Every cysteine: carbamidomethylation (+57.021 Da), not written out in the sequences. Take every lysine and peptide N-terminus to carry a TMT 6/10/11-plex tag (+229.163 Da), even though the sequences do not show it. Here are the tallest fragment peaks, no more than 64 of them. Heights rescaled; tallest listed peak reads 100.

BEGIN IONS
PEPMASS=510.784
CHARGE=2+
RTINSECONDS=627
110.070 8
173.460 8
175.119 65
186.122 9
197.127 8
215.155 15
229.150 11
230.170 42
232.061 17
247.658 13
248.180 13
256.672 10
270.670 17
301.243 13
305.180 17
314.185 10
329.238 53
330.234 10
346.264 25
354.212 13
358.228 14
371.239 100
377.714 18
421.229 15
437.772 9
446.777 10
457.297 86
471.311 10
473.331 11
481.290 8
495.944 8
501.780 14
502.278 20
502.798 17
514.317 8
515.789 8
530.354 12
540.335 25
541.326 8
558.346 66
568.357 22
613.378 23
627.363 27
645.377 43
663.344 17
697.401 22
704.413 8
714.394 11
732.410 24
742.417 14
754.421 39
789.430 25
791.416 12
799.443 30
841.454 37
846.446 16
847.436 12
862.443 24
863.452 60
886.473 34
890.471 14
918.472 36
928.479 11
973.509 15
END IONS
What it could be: {"QLSSSNR": "firm, 98%"}
Modifications: only the fixed ones | Molecular formula: C38[13C]4H74N13[15N]O15 | Calculated mass: 1019.5563 Da | Matched intensity: 30% | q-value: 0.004 | Precursor neutral mass: 1019.553 Da | Stretches of unproven order: none
Peak assignments: 175.119 [y1], 230.170 [intact tag], 330.234 [a1], 358.228 [b1], 471.311 [b2], 501.780 [parent-H2O++], 502.278 [parent-NH3++], 530.354 [a3], 540.335 [b3-H2O], 541.326 [b3-NH3], 558.346 [b3], 627.363 [b4-H2O], 645.377 [b4], 663.344 [y6], 704.413 [a5], 714.394 [b5-H2O], 732.410 [b5], 846.446 [b6]

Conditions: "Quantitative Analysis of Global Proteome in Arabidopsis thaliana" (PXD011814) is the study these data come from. The sample comes from Arabidopsis thaliana. Sample conditions: material: seedling. The digesting enzyme was trypsin. Mass spectrometer: Q Exactive. Fragmentation method: HCD.